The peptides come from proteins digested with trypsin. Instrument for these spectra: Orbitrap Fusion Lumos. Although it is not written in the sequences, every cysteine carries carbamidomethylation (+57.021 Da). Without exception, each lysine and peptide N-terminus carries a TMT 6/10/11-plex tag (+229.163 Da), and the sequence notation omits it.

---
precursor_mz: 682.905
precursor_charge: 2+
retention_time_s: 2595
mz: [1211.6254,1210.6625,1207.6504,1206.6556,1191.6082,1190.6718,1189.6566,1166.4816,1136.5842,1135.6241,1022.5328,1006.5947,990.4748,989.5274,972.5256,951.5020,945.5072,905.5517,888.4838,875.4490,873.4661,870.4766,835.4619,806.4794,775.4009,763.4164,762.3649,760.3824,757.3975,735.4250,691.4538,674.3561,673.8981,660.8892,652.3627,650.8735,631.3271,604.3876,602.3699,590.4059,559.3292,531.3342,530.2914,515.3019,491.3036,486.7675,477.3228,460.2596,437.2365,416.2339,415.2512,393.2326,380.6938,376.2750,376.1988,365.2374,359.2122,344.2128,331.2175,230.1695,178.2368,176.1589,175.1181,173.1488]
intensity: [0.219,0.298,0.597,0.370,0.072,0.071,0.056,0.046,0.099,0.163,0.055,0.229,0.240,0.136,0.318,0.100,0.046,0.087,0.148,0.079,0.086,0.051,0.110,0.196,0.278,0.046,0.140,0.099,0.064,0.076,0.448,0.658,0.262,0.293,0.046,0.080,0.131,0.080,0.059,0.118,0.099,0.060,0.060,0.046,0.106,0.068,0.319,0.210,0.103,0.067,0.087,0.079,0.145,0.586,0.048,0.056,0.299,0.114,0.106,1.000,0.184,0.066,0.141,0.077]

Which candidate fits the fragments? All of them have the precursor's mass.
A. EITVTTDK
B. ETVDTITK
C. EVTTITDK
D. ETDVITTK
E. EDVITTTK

Answer: B

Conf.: very high, 99%
Assigned peaks:
cleaved tag 230.1695
b4 674.3561
y1 376.2750
y4 691.4538
y2 477.3228
b1 359.2122
b5 775.4009
precursor-H2O^2+ 673.8981
y7 1006.5947
b2 460.2596
y5 806.4794
b6 888.4838
b7 989.5274
y3 590.4059
a1 331.2175
b3 559.3292
y6 905.5517
b5-H2O 757.3975
a3 531.3342
b6-H2O 870.4766
Apparently also in the isolation window: NASEMIDK/2 at m/z 683.38, with b2 415.2512, y2 491.3036, y3 604.3876, b4 631.3271, y4 735.4250, b5 762.3649, b6 875.4490, y6 951.5020, b7 990.4748, y7 1022.5328